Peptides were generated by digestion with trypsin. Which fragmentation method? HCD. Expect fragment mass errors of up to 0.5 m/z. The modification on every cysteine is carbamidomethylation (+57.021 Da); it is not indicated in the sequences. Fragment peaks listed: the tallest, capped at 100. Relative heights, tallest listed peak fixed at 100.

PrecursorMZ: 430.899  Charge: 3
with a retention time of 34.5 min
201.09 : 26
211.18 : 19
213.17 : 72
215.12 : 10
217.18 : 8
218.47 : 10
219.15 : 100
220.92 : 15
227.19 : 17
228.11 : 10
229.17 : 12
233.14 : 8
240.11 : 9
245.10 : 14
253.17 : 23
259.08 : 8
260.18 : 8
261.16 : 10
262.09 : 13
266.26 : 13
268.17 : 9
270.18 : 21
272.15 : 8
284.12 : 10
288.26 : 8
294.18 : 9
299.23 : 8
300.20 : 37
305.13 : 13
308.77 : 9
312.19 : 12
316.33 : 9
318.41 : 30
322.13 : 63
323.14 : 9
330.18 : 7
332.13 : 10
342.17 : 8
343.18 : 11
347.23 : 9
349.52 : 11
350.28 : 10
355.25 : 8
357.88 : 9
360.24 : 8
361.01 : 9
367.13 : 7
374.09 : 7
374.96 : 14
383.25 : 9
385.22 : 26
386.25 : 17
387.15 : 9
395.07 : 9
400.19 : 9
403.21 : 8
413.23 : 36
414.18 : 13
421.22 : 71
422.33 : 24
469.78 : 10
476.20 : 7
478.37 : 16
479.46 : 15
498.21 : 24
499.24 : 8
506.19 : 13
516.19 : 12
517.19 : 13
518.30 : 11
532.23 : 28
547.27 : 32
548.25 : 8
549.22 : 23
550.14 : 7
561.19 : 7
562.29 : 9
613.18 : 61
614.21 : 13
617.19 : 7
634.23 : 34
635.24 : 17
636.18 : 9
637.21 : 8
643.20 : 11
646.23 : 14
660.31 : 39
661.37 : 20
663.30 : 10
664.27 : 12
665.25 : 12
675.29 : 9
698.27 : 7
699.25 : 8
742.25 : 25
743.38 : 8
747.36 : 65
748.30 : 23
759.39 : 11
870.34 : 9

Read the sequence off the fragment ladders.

Precursor: m/z 430.899; charge: 3+; neutral mass: 1289.675 Da.

Series: y; read from: C-terminus; start: water plus a proton (19.018):
y2 322.13: +303.11 = a gap consistent with F + R, or M(+15.99) + R
y3 421.22: +99.09 = V
y4 549.22: +128.00 = K/Q
What is left from the last y ion to MH+: 741.46 = residues not identified by this step

b series, N-terminal residue first, counted from a proton (1.007):
b2 270.18: +269.17 = a gap consistent with L/I + R
b3 383.25: +113.07 = L/I
b4 498.21: +114.96 = D
b5 613.18: +114.97 = D
b6 742.25: +129.07 = E
b7 870.34: +128.09 = K/Q
How far from the last b ion to MH+ minus water? 402.33 = residues not identified by this step

That gives <gap 269.17>LDDE(K/Q)V<gap 303.11>; these steps do not settle the rest. Mass does not tell L from I, so L stands for either.

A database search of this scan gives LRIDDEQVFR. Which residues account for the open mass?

269.17: LR, 269.185 by calculation
303.11: FR, 303.170 by calculation
Calculated mass 1289.673 Da; observed 1289.675 Da.

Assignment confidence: firm, 99%
Ions assigned:
y3+ 421.22
y2+ 322.13
b5+ 613.18
y4-NH3+ 532.23
b6+ 742.25
b4+ 498.21
y3+ M+1 422.33
y4+ 549.22
b2+ 270.18
y2-NH3+ 305.13
b5+ M+1 614.21
b7+ 870.34
b3+ 383.25
y3-H2O+ 403.21
b6+ M+1 743.38
b4+ M+1 499.24
a3+ 355.25
y4+ M+1 550.14
b8-H2O++ 476.20